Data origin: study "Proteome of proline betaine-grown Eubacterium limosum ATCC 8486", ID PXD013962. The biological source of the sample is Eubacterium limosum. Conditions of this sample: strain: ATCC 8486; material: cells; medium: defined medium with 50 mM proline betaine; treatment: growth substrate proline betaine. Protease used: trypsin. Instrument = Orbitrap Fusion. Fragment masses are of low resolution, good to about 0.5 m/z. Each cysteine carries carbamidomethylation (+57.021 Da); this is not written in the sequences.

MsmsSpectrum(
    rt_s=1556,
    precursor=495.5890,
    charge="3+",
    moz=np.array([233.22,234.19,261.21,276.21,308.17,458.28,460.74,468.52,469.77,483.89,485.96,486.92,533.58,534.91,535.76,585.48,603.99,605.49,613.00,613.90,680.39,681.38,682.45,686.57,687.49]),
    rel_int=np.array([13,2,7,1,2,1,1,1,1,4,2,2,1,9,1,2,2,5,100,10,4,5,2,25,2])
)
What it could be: {"LFGVFEHHLEEK": "99%"}
Mods: none; Molecular formula: C70H101N17O19; Calculated mass: 1483.7460 Da; Precursor error: -0.5 ppm; Bond coverage: 4 of 11
Ion assignments: 534.91 [y8++], 613.00 [y10++], 686.57 [y11++], 261.21 [b2+], 605.49 [b10++], 233.22 [a2+]